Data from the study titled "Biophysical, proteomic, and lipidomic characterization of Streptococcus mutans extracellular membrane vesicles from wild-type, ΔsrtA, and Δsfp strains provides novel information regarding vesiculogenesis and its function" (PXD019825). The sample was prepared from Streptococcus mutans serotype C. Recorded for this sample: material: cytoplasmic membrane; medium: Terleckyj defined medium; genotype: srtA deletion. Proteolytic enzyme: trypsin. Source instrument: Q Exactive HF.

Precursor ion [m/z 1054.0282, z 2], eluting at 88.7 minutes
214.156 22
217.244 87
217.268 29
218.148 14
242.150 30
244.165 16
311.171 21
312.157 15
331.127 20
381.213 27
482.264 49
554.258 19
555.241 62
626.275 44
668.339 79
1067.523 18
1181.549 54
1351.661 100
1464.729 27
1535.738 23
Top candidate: QLSQDALGINGDQVWTYAK
Probability: 99%
Modified residues: none | Molecular formula: C93H143N25O31 | Calculated monoisotopic mass: 2106.0382 Da | Precursor error: +1.7 ppm | Explained intensity: 79% | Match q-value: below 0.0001 | Taxon: Streptococcus mutans | Measured neutral mass: 2106.042 Da
What each peak is: 214.16 a2 | 218.15 y2 | 242.15 b2 | 311.17 b3-H2O | 312.16 b3-NH3 | 331.13 int(SQD) | 381.21 y3 | 482.26 y4 | 554.26 b5-H2O | 555.24 b5-NH3 | 626.28 b6-NH3 | 668.34 y5 | 1067.52 y9 | 1181.55 y10 | 1351.66 y12 | 1464.73 y13